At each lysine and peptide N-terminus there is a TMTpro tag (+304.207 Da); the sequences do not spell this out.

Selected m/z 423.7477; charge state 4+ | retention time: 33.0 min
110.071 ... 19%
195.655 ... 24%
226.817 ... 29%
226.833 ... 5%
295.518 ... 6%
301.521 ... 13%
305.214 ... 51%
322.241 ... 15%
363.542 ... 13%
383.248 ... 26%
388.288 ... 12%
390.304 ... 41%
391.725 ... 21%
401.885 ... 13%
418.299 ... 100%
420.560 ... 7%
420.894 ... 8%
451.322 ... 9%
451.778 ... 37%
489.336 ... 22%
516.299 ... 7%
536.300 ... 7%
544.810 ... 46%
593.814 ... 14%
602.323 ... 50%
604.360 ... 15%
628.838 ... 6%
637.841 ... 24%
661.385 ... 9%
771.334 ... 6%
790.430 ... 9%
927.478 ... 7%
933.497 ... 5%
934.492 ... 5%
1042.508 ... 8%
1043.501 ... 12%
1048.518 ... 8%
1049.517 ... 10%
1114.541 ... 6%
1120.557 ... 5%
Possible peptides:
1. IAN[Deamidated]GEHTGRK (99%)
Modifications: deamidation on N3 | Formula: C60[13C]14H124N18[15N]4O22 | Monoisotopic mass: 1690.9612 Da | Precursor mass error: +0.3 ppm | Matched intensity: 74% | Backbone bonds with an ion: 7 of 9 | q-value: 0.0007 | Observed mass: 1690.962 Da
Peak annotations:
ion	m/z
b1	418.299
tag ion	305.214
y8++	602.323
y7++	544.810
a1	390.304
y5++	451.778
y4++	383.248
y9++	637.841
b2	489.336
H immonium	110.071
b3	604.360
y8-NH3++	593.814
y5+++	301.521
y8+++	401.885
y7+++	363.542
y1	451.322
b5	790.430
b4	661.385
y7-NH3++	536.300
b6	927.478
y6++	516.299
y9-H2O++	628.838

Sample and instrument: Protease for the digest: trypsin. MS used: Orbitrap Fusion Lumos.